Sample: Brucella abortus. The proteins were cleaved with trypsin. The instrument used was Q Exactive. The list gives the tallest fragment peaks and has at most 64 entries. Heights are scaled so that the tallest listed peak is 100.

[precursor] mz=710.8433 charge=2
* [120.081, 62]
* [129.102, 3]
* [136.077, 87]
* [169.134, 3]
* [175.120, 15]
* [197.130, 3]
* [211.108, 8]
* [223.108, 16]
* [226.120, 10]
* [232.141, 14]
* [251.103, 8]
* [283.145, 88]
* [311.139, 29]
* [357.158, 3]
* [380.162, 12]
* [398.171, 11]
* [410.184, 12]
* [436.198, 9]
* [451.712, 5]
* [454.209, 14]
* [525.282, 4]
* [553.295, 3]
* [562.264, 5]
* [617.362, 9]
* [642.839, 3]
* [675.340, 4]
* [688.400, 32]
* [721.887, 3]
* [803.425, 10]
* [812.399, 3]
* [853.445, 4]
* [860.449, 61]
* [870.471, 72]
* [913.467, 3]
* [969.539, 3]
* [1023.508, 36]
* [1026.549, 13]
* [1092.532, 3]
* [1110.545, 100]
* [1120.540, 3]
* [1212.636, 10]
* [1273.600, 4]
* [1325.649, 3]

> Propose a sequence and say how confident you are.
FYSYGDASLLER (near certain)

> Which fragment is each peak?
- immonium F, 120.081
- immonium Y, 136.077
- y1, 175.120
- internal-YS-CO, 223.108
- internal-YS, 251.103
- a2, 283.145
- b2, 311.139
- b3-H2O, 380.162
- b3, 398.171
- y5, 617.362
- y6, 688.400
- y7, 803.425
- y8, 860.449
- y9, 1023.508
- y10-H2O, 1092.532
- y10, 1110.545
- y11, 1273.600